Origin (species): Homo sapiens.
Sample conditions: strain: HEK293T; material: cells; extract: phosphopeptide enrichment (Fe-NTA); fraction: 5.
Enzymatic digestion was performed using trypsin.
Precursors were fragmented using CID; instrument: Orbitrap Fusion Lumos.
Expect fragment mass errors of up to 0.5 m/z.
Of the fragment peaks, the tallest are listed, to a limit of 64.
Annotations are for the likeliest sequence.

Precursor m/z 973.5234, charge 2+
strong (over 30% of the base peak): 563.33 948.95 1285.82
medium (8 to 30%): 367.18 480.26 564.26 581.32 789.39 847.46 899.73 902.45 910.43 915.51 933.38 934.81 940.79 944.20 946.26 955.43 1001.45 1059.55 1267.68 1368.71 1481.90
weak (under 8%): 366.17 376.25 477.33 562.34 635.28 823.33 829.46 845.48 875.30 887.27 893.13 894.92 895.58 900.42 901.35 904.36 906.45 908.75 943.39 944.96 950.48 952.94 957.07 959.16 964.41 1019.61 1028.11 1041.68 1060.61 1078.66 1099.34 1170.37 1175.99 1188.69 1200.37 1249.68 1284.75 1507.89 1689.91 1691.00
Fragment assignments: 376.25 (y1); 477.33 (y2); 564.26 (y3); 635.28 (y4); 847.46 (y6); 1059.55 (y8); 1188.69 (y9); 1285.82 (y10); 367.18 (b1); 480.26 (b2); 887.27 (b5); 1099.34 (b7); 829.46 (y6-H2O); 1041.68 (y8-H2O); 1267.68 (y10-H2O); 1368.71 (y11-H3PO4); 1481.90 (y12-H3PO4); 563.33 (b3-H3PO4); 789.39 (b5-H3PO4); 1001.45 (b7-H3PO4); 1284.75 (b10-H3PO4); 964.41 (parent-H2O 2+); 1060.61 (y8 13C)
Likeliest peptide: [TMT6plex]-HLT[Phospho]PEPDIVASTK[TMT6plex] 99%
Modified residues: a TMT 6/10/11-plex tag on the N-terminus, phosphorylation on T3 and a TMT 6/10/11-plex tag on K13 | Formula: C78[13C]8H143N18[15N]2O28P | Calculated mass: 1945.0327 Da | Explained intensity: 49% | Backbone bonds with an ion: 10 of 12 | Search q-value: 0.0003 | Organism: Homo sapiens | Observed mass: 1945.032 Da | Residues whose order the peaks leave open: P6-D7, I8-V9